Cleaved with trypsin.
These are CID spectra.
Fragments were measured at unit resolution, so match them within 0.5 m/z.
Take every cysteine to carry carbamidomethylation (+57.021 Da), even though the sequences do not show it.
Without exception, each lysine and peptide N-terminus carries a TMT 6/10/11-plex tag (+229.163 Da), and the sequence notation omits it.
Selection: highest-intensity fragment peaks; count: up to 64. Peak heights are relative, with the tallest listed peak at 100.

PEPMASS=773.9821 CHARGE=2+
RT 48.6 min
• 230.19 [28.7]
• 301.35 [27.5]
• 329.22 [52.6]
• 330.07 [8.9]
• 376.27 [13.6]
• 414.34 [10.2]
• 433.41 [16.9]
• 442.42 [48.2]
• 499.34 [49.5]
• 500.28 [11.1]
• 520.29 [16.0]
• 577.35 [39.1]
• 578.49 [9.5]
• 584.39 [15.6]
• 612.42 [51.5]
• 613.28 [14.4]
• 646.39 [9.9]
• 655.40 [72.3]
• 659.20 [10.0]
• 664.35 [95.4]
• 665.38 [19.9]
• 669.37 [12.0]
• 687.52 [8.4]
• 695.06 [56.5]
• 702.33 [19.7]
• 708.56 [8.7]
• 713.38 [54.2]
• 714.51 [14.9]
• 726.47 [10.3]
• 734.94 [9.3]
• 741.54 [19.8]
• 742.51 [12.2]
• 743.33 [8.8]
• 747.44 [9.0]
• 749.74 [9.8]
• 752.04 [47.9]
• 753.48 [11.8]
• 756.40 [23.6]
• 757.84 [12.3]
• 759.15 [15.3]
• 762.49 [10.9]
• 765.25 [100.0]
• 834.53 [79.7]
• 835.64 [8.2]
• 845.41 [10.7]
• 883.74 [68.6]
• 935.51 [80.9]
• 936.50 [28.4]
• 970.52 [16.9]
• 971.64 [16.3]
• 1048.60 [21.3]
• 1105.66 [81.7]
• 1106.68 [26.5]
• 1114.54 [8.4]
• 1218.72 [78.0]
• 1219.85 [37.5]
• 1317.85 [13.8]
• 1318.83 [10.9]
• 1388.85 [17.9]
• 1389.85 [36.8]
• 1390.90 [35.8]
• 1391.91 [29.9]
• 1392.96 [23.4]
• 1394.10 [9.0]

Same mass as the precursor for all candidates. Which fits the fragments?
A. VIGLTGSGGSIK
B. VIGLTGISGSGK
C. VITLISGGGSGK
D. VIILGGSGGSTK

The answer is B. Counting the matched b and y ions gives 12 for A, 18 for B, 10 for C and 6 for D.

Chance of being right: 0.99
Fragment annotation:
376.27: y1
433.41: y2
520.29: y3
577.35: y4
664.35: y5
834.53: y7
935.51: y8
1048.60: y9
1105.66: y10
1218.72: y11
329.22: b1
442.42: b2
499.34: b3
612.42: b4
713.38: b5
970.52: b8
1114.54: b10
646.39: y5-H2O
301.35: a1
414.34: a2
584.39: a4
765.25: parent-H2O++
500.28: b3 M+1
578.49: y4 M+1
613.28: b4 M+1
665.38: y5 M+1
714.51: b5 M+1
835.64: y7 M+1
936.50: y8 M+1
1106.68: y10 M+1
1219.85: y11 M+1